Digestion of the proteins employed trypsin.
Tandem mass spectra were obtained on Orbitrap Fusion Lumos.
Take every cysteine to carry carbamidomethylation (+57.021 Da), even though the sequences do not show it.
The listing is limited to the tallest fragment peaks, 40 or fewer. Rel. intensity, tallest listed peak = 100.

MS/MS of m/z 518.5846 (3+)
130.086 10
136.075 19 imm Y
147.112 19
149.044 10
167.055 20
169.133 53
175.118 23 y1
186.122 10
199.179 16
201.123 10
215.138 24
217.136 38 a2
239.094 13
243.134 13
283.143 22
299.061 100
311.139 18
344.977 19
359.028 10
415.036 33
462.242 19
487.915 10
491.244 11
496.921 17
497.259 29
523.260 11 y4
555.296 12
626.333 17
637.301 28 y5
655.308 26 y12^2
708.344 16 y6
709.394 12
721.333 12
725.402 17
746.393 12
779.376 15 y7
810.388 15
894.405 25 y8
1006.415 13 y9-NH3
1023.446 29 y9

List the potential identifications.
LMTGKEDAANNYAR 99%